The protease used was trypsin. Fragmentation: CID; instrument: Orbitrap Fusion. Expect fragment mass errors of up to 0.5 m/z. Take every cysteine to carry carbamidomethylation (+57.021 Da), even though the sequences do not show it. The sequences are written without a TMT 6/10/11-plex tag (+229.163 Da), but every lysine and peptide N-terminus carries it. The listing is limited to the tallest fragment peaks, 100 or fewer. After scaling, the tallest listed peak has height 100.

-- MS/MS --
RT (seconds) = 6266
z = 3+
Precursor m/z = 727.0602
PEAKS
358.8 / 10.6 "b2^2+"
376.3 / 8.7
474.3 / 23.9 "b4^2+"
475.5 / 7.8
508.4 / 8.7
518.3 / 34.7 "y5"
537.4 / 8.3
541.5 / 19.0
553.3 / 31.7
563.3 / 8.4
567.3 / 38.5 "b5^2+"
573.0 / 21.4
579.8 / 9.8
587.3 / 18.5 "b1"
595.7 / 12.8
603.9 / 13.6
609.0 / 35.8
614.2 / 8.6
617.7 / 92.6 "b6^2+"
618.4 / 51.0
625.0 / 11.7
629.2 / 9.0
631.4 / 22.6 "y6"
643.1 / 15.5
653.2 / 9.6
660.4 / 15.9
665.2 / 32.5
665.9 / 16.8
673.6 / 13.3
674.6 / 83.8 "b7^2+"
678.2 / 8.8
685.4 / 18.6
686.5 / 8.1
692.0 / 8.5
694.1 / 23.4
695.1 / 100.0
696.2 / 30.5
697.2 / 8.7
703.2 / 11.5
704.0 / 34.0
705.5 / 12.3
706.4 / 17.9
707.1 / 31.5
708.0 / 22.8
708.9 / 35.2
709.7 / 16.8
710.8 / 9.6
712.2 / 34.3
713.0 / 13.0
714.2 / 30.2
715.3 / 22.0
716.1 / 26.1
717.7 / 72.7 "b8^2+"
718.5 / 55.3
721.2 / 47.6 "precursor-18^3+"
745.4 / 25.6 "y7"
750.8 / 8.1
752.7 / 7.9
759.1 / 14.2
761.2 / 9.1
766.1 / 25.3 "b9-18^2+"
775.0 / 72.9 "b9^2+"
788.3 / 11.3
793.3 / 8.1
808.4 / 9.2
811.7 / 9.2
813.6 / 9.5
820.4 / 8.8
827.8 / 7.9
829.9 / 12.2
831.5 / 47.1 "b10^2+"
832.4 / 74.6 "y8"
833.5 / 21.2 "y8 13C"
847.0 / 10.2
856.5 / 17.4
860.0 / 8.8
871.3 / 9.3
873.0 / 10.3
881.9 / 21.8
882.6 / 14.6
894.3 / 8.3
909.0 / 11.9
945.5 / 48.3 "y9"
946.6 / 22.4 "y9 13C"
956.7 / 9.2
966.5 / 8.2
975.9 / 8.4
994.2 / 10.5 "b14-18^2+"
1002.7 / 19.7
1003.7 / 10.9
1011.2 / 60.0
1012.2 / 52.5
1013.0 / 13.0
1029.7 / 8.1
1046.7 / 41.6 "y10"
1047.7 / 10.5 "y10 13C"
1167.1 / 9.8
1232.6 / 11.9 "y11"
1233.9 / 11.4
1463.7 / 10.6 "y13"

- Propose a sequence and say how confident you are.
  KEACWTISNITAGNR
Estimated probability: 0.99

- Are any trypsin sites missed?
  After K1; 1 in total.